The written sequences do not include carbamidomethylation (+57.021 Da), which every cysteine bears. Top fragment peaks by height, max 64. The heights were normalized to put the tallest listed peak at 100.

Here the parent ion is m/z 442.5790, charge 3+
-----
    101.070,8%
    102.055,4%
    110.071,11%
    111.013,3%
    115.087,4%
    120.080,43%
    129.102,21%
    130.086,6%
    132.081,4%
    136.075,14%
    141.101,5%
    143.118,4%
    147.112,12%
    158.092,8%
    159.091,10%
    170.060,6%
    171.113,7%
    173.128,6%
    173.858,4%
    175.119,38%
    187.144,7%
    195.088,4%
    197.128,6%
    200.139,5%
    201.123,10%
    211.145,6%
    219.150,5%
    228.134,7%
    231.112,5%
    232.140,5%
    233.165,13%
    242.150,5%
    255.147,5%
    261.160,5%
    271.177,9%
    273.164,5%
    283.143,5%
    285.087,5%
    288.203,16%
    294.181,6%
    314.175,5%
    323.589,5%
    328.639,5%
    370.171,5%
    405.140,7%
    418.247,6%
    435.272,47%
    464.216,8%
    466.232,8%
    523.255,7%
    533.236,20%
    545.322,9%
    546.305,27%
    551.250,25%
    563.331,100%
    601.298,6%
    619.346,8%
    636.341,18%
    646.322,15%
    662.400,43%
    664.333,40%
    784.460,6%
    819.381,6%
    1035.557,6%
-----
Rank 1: KGDYSIVQFLR 99%
Modified residues: none | Elemental formula: C61H96N16O17 | Theoretical neutral mass: 1324.7139 Da | Mass error: +0.9 ppm | Bonds covered: 7 of 10 | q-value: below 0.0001 | Protein match: Oxysterol-binding protein (TGME49_264760, S8G7S8) | Location: 1070-1080 | Protein's organism: Toxoplasma gondii | Measured neutral mass: 1324.715 Da | Stretches of unproven order: K1-Y4
Peak labels: 175.119 y1 +R; 288.203 y2 +L; 435.272 y3 +F; 563.331 y4 +Q; 662.400 y5 +V; 464.216 b4; 551.250 b5 +S; 664.333 b6 +I; 158.092 y1-NH3; 271.177 y2-NH3; 418.247 y3-NH3; 545.322 y4-H2O; 546.305 y4-NH3; 283.143 b3-H2O; 533.236 b5-H2O; 646.322 b6-H2O; 523.255 a5; 636.341 a6; 173.128 internal SI-CO; 200.139 internal VQ-CO; 201.123 internal SI; 228.134 internal VQ; 233.165 internal FL-CO; 261.160 internal FL; 101.070 immonium Q; 120.080 immonium F; 136.075 immonium Y

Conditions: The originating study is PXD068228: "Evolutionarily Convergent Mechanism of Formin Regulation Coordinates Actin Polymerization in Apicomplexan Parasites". The sample was sourced from Toxoplasma gondii ME49. Experimental condition: strain: ME49; extract: in-gel tryptic digest. Proteolysis was carried out with trypsin. Measured on Orbitrap Eclipse.